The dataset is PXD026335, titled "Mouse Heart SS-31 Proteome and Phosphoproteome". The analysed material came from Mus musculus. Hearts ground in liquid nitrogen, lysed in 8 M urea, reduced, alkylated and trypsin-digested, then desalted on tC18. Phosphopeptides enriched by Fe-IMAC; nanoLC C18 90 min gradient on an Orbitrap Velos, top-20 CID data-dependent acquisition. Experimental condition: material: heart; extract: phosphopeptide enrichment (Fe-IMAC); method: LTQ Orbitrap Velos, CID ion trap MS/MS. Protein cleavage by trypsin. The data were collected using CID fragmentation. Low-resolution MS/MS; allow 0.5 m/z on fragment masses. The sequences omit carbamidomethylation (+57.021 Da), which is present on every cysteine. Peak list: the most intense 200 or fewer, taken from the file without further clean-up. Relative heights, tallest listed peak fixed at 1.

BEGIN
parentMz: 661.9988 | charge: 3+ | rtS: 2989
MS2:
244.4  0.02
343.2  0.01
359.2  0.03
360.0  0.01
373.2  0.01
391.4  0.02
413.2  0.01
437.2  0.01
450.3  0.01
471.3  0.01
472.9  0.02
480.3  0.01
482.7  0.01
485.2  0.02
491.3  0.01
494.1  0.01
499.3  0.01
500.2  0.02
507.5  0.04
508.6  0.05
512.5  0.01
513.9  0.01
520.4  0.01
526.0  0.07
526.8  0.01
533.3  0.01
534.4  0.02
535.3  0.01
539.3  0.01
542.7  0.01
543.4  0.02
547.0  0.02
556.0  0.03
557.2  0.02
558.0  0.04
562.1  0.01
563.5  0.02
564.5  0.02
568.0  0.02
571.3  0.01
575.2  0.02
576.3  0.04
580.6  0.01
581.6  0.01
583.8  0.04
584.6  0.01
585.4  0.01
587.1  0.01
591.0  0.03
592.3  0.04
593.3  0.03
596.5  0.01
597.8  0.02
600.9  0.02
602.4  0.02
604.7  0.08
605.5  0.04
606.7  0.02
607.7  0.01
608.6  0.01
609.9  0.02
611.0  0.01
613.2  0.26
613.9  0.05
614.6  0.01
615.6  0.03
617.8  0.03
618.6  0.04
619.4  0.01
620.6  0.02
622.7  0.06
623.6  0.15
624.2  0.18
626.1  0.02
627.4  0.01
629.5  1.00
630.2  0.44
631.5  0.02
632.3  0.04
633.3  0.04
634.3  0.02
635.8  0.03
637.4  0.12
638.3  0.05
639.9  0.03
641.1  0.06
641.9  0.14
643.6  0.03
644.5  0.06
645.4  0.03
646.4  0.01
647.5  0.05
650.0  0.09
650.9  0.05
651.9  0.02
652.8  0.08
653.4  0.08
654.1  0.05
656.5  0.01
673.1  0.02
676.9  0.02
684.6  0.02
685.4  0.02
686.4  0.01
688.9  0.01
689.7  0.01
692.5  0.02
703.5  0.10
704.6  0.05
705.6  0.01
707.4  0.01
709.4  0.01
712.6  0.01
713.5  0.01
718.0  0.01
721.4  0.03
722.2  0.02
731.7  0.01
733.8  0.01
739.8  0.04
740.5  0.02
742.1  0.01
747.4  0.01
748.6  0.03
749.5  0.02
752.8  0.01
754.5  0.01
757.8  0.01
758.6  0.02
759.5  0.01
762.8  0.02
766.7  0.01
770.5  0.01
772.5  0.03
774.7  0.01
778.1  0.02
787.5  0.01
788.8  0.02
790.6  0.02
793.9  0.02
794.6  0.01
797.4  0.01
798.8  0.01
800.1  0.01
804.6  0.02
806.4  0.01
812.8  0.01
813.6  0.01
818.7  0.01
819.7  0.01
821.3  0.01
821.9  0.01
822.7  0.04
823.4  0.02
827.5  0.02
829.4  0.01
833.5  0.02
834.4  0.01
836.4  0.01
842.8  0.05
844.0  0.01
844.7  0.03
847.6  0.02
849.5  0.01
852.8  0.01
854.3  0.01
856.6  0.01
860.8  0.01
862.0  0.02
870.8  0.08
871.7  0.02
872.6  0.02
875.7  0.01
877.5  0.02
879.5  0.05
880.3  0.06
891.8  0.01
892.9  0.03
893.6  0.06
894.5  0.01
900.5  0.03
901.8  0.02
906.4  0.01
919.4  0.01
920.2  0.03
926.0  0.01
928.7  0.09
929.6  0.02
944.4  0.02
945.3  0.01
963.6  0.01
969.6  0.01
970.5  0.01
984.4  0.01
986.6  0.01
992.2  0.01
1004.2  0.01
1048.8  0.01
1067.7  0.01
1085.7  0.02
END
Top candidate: KATEIAASKDVS(ph)PSQFPK
Certainty: probable
Other possibilities: KATEIAAS(ph)KDVSPSQFPK, outside chance
PTMs: phosphorylation on S12; Chemical formula: C84H139N22O31P; Calculated mass: 1982.9714 Da; Explained intensity: 21%; Bonds covered: 4 of 17; Protein: Nascent polypeptide-associated complex subunit alpha, muscle-specific form (Naca, P70670); Organism: Mus musculus; Neutral mass: 1982.975 Da
Annotation under the best match: 543.4 b5, 592.3 b12-H3PO4++, 629.5 precursor-H3PO4+++, 641.1 b13-H3PO4++, 703.5 y6, 704.6 y6 M+1, 748.6 b15-H3PO4++, 900.5 b9, 928.7 y17++